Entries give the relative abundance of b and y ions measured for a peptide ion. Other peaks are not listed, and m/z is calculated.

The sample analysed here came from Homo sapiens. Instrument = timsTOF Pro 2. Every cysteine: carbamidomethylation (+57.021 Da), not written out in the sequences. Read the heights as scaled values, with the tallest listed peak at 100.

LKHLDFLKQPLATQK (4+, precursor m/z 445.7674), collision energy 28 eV
m/z: 242.186, intensity: 17.0, id: b2
m/z: 275.171, intensity: 34.7, id: y2
m/z: 304.182, intensity: 28.6, id: b5²⁺
m/z: 376.219, intensity: 14.3, id: y3
m/z: 377.716, intensity: 14.3, id: b6²⁺
m/z: 379.245, intensity: 15.6, id: b3
m/z: 447.256, intensity: 39.5, id: y4
m/z: 492.329, intensity: 53.8, id: b4
m/z: 498.305, intensity: 34.7, id: b8²⁺
m/z: 560.340, intensity: 47.6, id: y5
m/z: 562.335, intensity: 24.5, id: b9²⁺
m/z: 607.356, intensity: 23.1, id: b5
m/z: 657.393, intensity: 49.0, id: y6
m/z: 667.403, intensity: 51.7, id: b11²⁺
m/z: 754.425, intensity: 100.0, id: b6
m/z: 785.452, intensity: 6.8, id: y7
m/z: 1123.662, intensity: 14.3, id: b9

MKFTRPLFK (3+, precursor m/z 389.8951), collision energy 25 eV
m/z: 294.181, intensity: 100.0, id: y2
m/z: 437.752, intensity: 46.1, id: b7²⁺
m/z: 454.771, intensity: 78.5, id: y7²⁺
m/z: 504.318, intensity: 43.1, id: y4
m/z: 518.819, intensity: 78.5, id: y8²⁺
m/z: 660.419, intensity: 18.5, id: y5
m/z: 664.360, intensity: 32.3, id: b5
m/z: 761.467, intensity: 30.8, id: y6
m/z: 908.535, intensity: 81.5, id: y7

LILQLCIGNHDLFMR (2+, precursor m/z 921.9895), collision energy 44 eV
m/z: 227.175, intensity: 61.8, id: b2
m/z: 340.259, intensity: 82.4, id: b3
m/z: 453.228, intensity: 42.7, id: y3
m/z: 468.318, intensity: 82.4, id: b4
m/z: 566.312, intensity: 42.7, id: y4
m/z: 581.402, intensity: 57.4, id: b5
m/z: 681.339, intensity: 20.6, id: y5
m/z: 741.433, intensity: 100.0, id: b6
m/z: 818.398, intensity: 16.2, id: y6
m/z: 932.441, intensity: 32.3, id: y7
m/z: 989.462, intensity: 83.8, id: y8
m/z: 1102.546, intensity: 76.5, id: y9
m/z: 1262.577, intensity: 48.5, id: y10
m/z: 1375.661, intensity: 48.5, id: y11
m/z: 1503.719, intensity: 85.3, id: y12
m/z: 1616.804, intensity: 14.7, id: y13

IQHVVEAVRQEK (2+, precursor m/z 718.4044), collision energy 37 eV
m/z: 379.209, intensity: 89.2, id: b3
m/z: 478.277, intensity: 100.0, id: b4
m/z: 560.315, intensity: 84.6, id: y4
m/z: 730.421, intensity: 18.5, id: y6
m/z: 859.463, intensity: 30.8, id: y7
m/z: 958.532, intensity: 70.8, id: y8
m/z: 1057.600, intensity: 38.5, id: y9
m/z: 1194.659, intensity: 87.7, id: y10

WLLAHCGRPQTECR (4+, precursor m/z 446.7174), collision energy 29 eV
m/z: 335.150, intensity: 49.6, id: y2
m/z: 464.192, intensity: 30.1, id: y3
m/z: 502.241, intensity: 52.2, id: y8²⁺
m/z: 565.240, intensity: 8.9, id: y4
m/z: 582.256, intensity: 59.3, id: y9²⁺
m/z: 650.785, intensity: 25.7, id: y10²⁺
m/z: 686.304, intensity: 44.2, id: y11²⁺
m/z: 693.298, intensity: 57.5, id: y5
m/z: 790.351, intensity: 100.0, id: y6

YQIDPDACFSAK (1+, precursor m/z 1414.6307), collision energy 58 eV
m/z: 452.250, intensity: 48.8, id: y4
m/z: 612.281, intensity: 13.7, id: y5
m/z: 683.318, intensity: 87.5, id: y6
m/z: 798.345, intensity: 56.2, id: y7
m/z: 803.357, intensity: 27.5, id: b7
m/z: 895.398, intensity: 100.0, id: y8
m/z: 963.388, intensity: 13.7, id: b8
m/z: 1010.425, intensity: 30.0, id: y9
m/z: 1110.456, intensity: 40.0, id: b9
m/z: 1123.509, intensity: 48.8, id: y10
m/z: 1268.525, intensity: 42.5, id: b11

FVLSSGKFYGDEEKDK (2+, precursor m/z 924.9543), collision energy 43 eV
m/z: 262.140, intensity: 61.1, id: y2
m/z: 360.228, intensity: 52.8, id: b3
m/z: 447.260, intensity: 48.6, id: b4
m/z: 519.277, intensity: 13.9, id: y4
m/z: 591.314, intensity: 30.6, id: b6
m/z: 648.320, intensity: 33.3, id: y5
m/z: 820.368, intensity: 73.6, id: y7
m/z: 866.477, intensity: 100.0, id: b8
m/z: 983.432, intensity: 61.1, id: y8
m/z: 1201.589, intensity: 13.9, id: b11
m/z: 1489.681, intensity: 15.3, id: y13
m/z: 1587.769, intensity: 31.9, id: b14
m/z: 1602.765, intensity: 15.3, id: y14

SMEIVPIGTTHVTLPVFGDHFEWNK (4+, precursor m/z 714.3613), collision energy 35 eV
m/z: 219.080, intensity: 83.0, id: b2
m/z: 348.122, intensity: 69.1, id: b3
m/z: 447.235, intensity: 47.9, id: y3
m/z: 461.206, intensity: 94.7, id: b4
m/z: 516.730, intensity: 100.0, id: y8²⁺
m/z: 576.278, intensity: 35.1, id: y4
m/z: 590.265, intensity: 22.3, id: y9²⁺
m/z: 639.799, intensity: 29.8, id: y10²⁺
m/z: 688.325, intensity: 50.0, id: y11²⁺
m/z: 723.346, intensity: 22.3, id: y5
m/z: 744.867, intensity: 73.4, id: y12²⁺
m/z: 940.503, intensity: 22.3, id: b18²⁺
m/z: 1014.502, intensity: 25.5, id: y17²⁺
m/z: 1029.529, intensity: 69.1, id: b10
m/z: 1099.555, intensity: 12.8, id: y19²⁺
m/z: 1148.081, intensity: 27.7, id: y20²⁺
m/z: 1179.522, intensity: 50.0, id: y9
m/z: 1204.601, intensity: 11.7, id: b22²⁺
m/z: 1278.590, intensity: 23.4, id: y10
m/z: 1375.643, intensity: 22.3, id: y11
m/z: 1688.843, intensity: 10.6, id: y14

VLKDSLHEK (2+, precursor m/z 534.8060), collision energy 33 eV
m/z: 413.214, intensity: 73.6, id: y3
m/z: 526.298, intensity: 60.4, id: y4
m/z: 543.314, intensity: 23.6, id: b5
m/z: 728.357, intensity: 37.7, id: y6
m/z: 856.452, intensity: 100.0, id: y7
m/z: 969.536, intensity: 43.4, id: y8

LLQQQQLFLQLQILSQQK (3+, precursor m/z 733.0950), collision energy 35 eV
m/z: 275.171, intensity: 62.7, id: y2
m/z: 490.262, intensity: 60.6, id: y4
m/z: 603.346, intensity: 100.0, id: y5
m/z: 611.351, intensity: 35.1, id: b5
m/z: 716.430, intensity: 11.7, id: y6
m/z: 739.410, intensity: 46.8, id: b6
m/z: 844.489, intensity: 23.4, id: y7
m/z: 852.494, intensity: 10.6, id: b7
m/z: 957.573, intensity: 61.7, id: y8
m/z: 999.562, intensity: 10.6, id: b8
m/z: 1085.631, intensity: 33.0, id: y9
m/z: 1112.646, intensity: 10.6, id: b9
m/z: 1240.705, intensity: 22.3, id: b10
m/z: 1345.784, intensity: 11.7, id: y11

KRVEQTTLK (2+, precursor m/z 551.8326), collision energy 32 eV
m/z: 260.197, intensity: 74.6, id: y2
m/z: 361.245, intensity: 80.6, id: y3
m/z: 513.314, intensity: 64.2, id: b4
m/z: 590.351, intensity: 83.6, id: y5
m/z: 641.373, intensity: 91.1, id: b5
m/z: 742.421, intensity: 83.6, id: b6
m/z: 843.468, intensity: 100.0, id: b7
m/z: 956.552, intensity: 79.1, id: b8
m/z: 974.563, intensity: 19.4, id: y8